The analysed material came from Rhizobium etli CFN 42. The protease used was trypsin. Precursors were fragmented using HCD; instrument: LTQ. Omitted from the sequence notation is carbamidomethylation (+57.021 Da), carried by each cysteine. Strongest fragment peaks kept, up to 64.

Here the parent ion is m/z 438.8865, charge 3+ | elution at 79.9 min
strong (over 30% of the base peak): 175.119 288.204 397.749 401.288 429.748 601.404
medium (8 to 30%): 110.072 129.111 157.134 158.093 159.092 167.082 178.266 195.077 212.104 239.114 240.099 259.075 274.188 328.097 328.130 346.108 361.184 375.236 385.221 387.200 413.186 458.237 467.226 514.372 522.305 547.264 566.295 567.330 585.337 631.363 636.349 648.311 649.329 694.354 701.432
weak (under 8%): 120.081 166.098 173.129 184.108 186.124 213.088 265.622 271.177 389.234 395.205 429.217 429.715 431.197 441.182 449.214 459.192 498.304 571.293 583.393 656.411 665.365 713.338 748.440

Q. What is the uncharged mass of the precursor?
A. The neutral mass is 1313.638 Da, from (m/z − 1.00728) × 3.

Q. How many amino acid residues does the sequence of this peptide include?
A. Peptide length = 11 residues.

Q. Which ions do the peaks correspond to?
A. y1 +R = 175.119, y3 +GE = 361.184, y4 +W = 547.264, y5 +T = 648.311, b2 +HT = 239.114, b4 +LD = 467.226, b5 +V = 566.295, y1-NH3 = 158.093, y4-NH3(2+) = 265.622, b4-H2O = 449.214, b6-H2O = 649.329, imm. H = 110.072, imm. W = 159.092

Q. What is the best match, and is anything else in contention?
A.
1) HTLDVTTWGER - 99%
Apparently also in the isolation window: QM(ox)SLLLR (2+), giving y2 = 288.204, y3 = 401.288, y4 = 514.372, y5 = 601.404, y6 = 748.440